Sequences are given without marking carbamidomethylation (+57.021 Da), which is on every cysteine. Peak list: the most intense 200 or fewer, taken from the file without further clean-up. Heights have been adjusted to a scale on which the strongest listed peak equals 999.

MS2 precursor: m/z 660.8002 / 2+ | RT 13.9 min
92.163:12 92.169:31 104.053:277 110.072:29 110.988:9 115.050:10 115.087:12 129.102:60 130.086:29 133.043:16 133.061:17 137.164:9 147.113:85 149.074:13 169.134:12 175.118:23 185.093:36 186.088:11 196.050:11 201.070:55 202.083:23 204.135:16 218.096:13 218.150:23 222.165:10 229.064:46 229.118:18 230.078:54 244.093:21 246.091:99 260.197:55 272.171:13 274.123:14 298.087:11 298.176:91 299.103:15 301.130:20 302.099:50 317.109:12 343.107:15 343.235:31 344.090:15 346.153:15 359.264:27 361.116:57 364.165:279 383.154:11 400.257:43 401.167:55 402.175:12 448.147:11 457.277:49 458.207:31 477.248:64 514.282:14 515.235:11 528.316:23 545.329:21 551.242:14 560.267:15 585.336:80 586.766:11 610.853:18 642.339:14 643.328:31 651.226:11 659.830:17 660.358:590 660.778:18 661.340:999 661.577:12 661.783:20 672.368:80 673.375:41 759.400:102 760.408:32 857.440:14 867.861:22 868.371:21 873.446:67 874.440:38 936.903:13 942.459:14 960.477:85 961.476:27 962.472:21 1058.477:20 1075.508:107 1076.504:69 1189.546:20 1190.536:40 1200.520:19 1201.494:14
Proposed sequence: MNDSNSSGAGGPVK (99%)
Theoretical neutral mass: 1319.5776 Da
Mass error: +6.3 ppm
Explained intensity: 36%
Bond coverage: 12 of 13
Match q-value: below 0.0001
From protein: Ras-related protein Rab-8B (Rab8b, P61028)
Residues: 177-190
Stretches of unproven order: P12-V13
Matched peaks: 104.053 imm M, 115.050 int. GG, 129.102 y1-H2O, 130.086 y1-NH3, 147.113 y1, 186.088 int. GAG, 202.083 int. SN, 218.096 a2, 229.064 b2-NH3, 230.078 int. ND, 246.091 b2, 317.109 int. NDS, 343.107 b3-H2O, 343.235 y3, 344.090 b3-NH3, 361.116 b3, 400.257 y4, 448.147 b4, 457.277 y5, 528.316 y6, 585.336 y7, 586.766 y13-NH3^2, 672.368 y8, 673.375 y8 iso1, 759.400 y9, 760.408 y9 iso1, 873.446 y10, 942.459 y11-H2O, 960.477 y11, 961.476 y11 iso1, 962.472 y11 iso2, 1058.477 y12-NH3, 1075.508 y12, 1076.504 y12 iso1, 1189.546 y13

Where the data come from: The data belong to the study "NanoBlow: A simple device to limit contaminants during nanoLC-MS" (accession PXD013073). Organism: Mus musculus. Experimental condition: material: brain tryptic digest; dose: 100 ng peptide injected. Digestion was done with trypsin. Acquired on Q Exactive with HCD.